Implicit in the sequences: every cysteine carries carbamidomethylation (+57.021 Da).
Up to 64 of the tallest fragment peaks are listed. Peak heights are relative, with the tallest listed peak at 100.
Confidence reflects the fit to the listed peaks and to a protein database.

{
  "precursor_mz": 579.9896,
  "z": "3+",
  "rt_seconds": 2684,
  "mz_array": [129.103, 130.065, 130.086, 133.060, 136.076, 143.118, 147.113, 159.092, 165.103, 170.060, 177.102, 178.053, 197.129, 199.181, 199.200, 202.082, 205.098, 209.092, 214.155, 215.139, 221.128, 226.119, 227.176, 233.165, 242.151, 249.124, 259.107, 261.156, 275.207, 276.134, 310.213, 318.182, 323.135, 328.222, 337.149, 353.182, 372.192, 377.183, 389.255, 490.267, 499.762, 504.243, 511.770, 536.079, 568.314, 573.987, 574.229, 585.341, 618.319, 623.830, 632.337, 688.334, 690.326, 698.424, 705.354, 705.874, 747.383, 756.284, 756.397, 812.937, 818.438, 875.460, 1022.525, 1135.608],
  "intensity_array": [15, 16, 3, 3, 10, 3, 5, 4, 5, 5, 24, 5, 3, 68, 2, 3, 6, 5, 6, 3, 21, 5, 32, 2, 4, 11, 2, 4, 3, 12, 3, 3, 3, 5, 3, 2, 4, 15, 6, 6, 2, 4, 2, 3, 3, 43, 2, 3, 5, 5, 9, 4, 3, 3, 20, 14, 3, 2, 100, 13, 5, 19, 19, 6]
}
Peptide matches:
  LLTFQIFGISNDNKK: 0.99
PTMs: none
Molecular formula: C80H128N20O23
Explained intensity: 85%
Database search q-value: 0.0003
Protein match: RCR-type E3 ubiquitin transferase (DDB_G0284853, Q54P29)
Organism: Dictyostelium discoideum
Residues whose order the peaks leave open: N11-D12
Ions assigned:
* 756.397 = y13^2
* 199.181 = a2
* 573.987 = p-H2O^3
* 227.176 = b2
* 177.102 = int FG-CO
* 221.128 = int TF-CO
* 705.354 = y6
* 1022.525 = y9
* 875.460 = y8
* 129.103 = y1-H2O
* 377.183 = int TFQ
* 705.874 = y12^2
* 812.937 = y14^2
* 276.134 = int FQ
* 249.124 = int TF
* 632.337 = y11^2
* 205.098 = int FG
* 1135.608 = y10
* 389.255 = y3
* 214.155 = int QI-CO
* 490.267 = int LTFQ
* 623.830 = y11-NH3^2
* 147.113 = y1
* 328.222 = b3
* 818.438 = y7
* 618.319 = y5
* 688.334 = y6-NH3
* 242.151 = int QI
* 130.086 = y1-NH3
* 197.129 = int LT-H2O
* 215.139 = int LT
* 568.314 = y10^2
* 698.424 = b6-H2O
* 747.383 = y13-H2O^2
* 202.082 = int SN
* 275.207 = y2
* 585.341 = b5-H2O
* 310.213 = b3-H2O
* 318.182 = int IFG
* 353.182 = y6^2
* 511.770 = y9^2

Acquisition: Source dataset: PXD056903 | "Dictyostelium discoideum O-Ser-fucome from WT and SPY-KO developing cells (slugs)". Source organism: Dictyostelium discoideum. O-fucosylated proteins of Dictyostelium discoideum slugs were captured by immunoprecipitation with anti-O-Ser-fucose antibodies. Wild-type AX3 was compared with a spy knockout lacking the O-fucosyltransferase, using three biological replicates with three technical replicates each. Sample conditions: strain: AX3; genotype: wild type; treatment: immunoprecipitation with anti-O-Ser-fucose antibody; extract: anti-FOS immunoprecipitate. Protein digestion was performed with trypsin. Spectra from Q Exactive Plus, fragmentation method HCD.